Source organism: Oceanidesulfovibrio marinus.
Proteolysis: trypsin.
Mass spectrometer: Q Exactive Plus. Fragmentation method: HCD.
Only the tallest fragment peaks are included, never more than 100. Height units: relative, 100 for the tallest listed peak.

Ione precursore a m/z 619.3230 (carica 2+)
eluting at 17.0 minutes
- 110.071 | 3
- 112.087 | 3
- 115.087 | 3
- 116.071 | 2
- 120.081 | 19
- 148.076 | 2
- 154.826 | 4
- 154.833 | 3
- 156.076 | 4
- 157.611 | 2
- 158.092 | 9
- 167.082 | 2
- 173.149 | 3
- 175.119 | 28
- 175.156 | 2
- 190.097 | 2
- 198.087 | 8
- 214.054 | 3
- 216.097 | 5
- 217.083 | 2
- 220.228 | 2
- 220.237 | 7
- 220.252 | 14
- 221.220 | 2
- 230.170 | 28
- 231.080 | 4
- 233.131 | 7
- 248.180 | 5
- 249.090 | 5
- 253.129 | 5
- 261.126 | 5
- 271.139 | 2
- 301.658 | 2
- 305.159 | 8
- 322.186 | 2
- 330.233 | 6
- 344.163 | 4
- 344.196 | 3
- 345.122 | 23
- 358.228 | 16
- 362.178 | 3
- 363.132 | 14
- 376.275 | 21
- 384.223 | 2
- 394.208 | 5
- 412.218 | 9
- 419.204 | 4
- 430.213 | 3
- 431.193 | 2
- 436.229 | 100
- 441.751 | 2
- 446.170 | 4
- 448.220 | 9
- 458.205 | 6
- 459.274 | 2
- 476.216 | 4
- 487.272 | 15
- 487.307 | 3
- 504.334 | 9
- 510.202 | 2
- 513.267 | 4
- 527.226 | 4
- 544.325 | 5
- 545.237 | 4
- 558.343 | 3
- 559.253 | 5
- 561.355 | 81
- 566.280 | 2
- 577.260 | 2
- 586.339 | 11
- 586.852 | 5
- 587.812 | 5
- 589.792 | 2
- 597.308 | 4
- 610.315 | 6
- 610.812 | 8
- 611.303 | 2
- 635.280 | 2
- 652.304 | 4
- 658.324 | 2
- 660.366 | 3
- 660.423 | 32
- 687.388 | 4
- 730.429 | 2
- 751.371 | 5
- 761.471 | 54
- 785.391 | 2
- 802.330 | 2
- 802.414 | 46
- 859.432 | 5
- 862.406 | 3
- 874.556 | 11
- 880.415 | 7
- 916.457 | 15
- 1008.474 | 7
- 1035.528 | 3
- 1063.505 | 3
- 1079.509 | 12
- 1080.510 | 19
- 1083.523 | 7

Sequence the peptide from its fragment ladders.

The precursor ion at m/z 619.3230 carries charge 2+, so its neutral mass is 1236.631 Da.

From the C-terminus, the y series, with water plus one proton (19.018) as its origin:
y1 175.119: +156.101 = R
y2 322.186: +147.067 = F
y(n) 436.229: +114.043 = a gap consistent with N, or G + G
y(n) 652.304: +216.075 = possibly D + T, or E + S
y(n) 751.371: +99.067 = V
y(n) 880.415: +129.044 = E
MH+ - last y ion: 357.22 = Q with the terminal +229.16

Start at 1.007 (a proton) and follow the b series from the N-terminus:
b1 358.228: +357.221 = Q with the terminal +229.16
b2 487.272: +129.044 = E
b3 586.339: +99.067 = V
b4 687.388: +101.049 = T
b5 802.414: +115.026 = D
b6 859.432: +57.018 = G
b7 916.457: +57.025 = G
From the last b ion to the whole peptide (MH+ - H2O): 303.17 = possibly F + R

The peptide that matches is [TMT6plex]-QEVTDGGFR, with a calculated mass of 1236.630 Da.

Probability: 99%
Interpreted peaks: 112.087 immonium R-NH3, 120.081 immonium F, 158.092 y1-NH3, 175.119 y1, 230.170 intact tag, 305.159 y2-NH3, 322.186 y2, 330.233 a1, 358.228 b1, 362.178 y3-NH3, 419.204 y4-NH3, 436.229 y4, 459.274 a2, 487.272 b2, 558.343 a3, 586.339 b3, 610.315 precursor-H2O²⁺, 610.812 precursor-NH3²⁺, 635.280 y6-NH3, 652.304 y6, 687.388 b4, 751.371 y7, 785.391 b5-NH3, 802.414 b5, 859.432 b6, 862.406 y8-H2O, 880.415 y8, 916.457 b7